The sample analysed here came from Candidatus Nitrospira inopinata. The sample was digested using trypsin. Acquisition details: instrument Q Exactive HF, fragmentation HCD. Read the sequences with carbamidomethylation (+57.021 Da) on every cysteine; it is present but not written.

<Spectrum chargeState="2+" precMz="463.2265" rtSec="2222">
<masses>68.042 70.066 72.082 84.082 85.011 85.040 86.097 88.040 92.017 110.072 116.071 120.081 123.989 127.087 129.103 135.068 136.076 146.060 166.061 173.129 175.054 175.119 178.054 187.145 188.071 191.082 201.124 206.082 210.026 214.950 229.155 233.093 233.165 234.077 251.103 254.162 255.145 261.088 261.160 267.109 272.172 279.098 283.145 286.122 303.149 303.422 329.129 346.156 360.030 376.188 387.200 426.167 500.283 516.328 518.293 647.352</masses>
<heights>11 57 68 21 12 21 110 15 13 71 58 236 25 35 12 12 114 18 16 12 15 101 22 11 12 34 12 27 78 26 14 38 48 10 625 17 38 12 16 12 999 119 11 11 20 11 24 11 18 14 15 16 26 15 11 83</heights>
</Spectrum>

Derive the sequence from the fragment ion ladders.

The precursor sits at m/z 463.2265 with charge 2+, so the neutral mass is 924.438 Da.

y series (read from the C-terminus; start 19.018, water plus a proton):
y1 175.119: +156.101 = R
y2 272.172: +97.053 = P
y3 387.200: +115.028 = D
y4 500.283: +113.083 = L/I
y5 647.352: +147.069 = F
Taking the last y ion from MH+ leaves 278.09 = a gap consistent with D + Y, or F + M, or M + M(+15.99)

With a proton (1.007) as the starting point, the b ladder from the N-terminus reads:
b2 279.098: +278.091 = a gap consistent with D + Y, or F + M, or M + M(+15.99)
b3 426.167: +147.069 = F

From these steps alone: [gap 278.091]FLDPR. Leu and Ile weigh the same, so both are written L.

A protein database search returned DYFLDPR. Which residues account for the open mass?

278.091: DY, 278.090 by calculation
The whole peptide comes to 924.434 Da, against 924.438 measured.

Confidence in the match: very likely
Peak assignments:
- 70.066: imm P
- 86.097: imm L/I
- 88.040: a_1
- 120.081: imm F
- 136.076: imm Y
- 175.119: y_1
- 233.165: int. FL-CO
- 251.103: a_2
- 254.162: y_2-H2O
- 255.145: y_2-NH3
- 261.088: b_2-H2O
- 261.160: int. FL
- 272.172: y_2
- 279.098: b_2
- 376.188: int. FLD
- 387.200: y_3
- 426.167: b_3
- 500.283: y_4
- 647.352: y_5